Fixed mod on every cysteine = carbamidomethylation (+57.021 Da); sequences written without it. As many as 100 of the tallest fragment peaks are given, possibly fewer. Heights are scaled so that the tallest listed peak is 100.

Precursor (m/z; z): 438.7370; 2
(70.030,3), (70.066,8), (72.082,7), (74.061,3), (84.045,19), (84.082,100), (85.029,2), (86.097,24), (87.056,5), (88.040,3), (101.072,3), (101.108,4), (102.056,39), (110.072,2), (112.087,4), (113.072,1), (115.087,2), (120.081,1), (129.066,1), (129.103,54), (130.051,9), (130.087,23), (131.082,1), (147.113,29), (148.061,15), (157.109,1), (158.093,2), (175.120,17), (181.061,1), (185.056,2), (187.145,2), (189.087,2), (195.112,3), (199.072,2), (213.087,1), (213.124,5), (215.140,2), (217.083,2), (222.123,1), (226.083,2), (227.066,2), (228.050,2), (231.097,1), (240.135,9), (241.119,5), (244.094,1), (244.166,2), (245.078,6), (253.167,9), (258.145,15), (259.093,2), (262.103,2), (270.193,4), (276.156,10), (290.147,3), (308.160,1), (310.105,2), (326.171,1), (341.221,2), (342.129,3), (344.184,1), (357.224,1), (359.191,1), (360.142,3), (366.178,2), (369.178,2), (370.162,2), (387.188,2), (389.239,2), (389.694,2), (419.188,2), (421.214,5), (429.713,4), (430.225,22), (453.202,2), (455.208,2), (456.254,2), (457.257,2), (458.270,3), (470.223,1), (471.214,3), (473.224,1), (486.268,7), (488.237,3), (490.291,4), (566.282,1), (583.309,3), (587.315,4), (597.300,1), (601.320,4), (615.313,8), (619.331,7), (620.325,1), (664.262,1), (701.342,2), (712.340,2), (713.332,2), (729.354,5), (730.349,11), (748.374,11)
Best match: EKETLEK
Conf.: 0.98
Also possible: none in contention
Mods: none
Explained intensity: 62%
Bonds covered: 5 of 6
Protein's organism: Homo sapiens
Measured neutral mass: 875.459 Da
Order taken from the database: E1-K2
Peak annotations:
84.082 imm K-NH3
129.103 y1-H2O
102.056 a1
147.113 y1
86.097 imm L/I
130.087 y1-NH3
430.225 precursor-NH3++
84.045 imm E-H2O
258.145 b2
276.156 y2
240.135 b2-H2O
619.331 y5
241.119 b2-NH3
490.291 y4
101.108 imm K
601.320 b5
74.061 imm T
471.214 b4-NH3
583.309 b5-H2O
488.237 b4
389.239 y3
370.162 b3-NH3
713.332 b6-NH3
387.188 b3
369.178 b3-H2O
473.224 ETLE internal
326.171 ETL-H2O internal
470.223 b4-H2O
359.191 a3
344.184 ETL internal

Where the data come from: The sample under study is from Homo sapiens. The sample: time: 7 h; method: label-free. Enzyme used for proteolysis: trypsin. Fragmentation mode: HCD.